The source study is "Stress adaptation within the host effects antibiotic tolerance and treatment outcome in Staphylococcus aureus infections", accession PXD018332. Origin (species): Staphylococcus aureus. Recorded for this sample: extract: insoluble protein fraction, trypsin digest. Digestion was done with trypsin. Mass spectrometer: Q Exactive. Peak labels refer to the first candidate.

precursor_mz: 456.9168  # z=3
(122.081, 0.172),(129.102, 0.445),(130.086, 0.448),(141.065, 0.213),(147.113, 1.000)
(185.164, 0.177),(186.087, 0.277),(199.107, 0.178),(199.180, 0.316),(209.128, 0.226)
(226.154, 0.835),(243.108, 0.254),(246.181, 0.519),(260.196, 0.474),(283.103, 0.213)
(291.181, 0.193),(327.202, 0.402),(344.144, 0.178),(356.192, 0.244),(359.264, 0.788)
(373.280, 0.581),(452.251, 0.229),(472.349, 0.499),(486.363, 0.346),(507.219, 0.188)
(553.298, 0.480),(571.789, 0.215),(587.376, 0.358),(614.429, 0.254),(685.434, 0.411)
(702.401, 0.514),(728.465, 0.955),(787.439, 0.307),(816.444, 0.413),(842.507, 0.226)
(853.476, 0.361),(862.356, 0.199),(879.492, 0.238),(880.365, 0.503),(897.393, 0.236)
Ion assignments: y1 = 147.11, y2 = 246.18, y3 = 359.26, y4 = 472.35, y5 = 587.38, y6 = 702.40, y7 = 816.44, b2 = 226.15, b3 = 327.20, b5 = 553.30, b8 = 897.39, y1-H2O = 129.10, y1-NH3 = 130.09, b2-NH3 = 209.13, b8-NH3 = 880.37, internal PT = 199.11, internal DDI = 344.14
Peptide call: KPTPENDDILVK
Estimated confidence: 99%
Modifications: none; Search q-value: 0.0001; Protein match: Zinc-type alcohol dehydrogenase-like protein SAV2186 (SAV2186, P63475); Protein positions: 25-36; Protein's organism: Staphylococcus aureus
Further peaks fit a co-eluting peptide: ANNQIILK [z=2] - b2 = 186.09, y2 = 260.20, y3 = 373.28, y4 = 486.36, y6 = 728.47, y7 = 842.51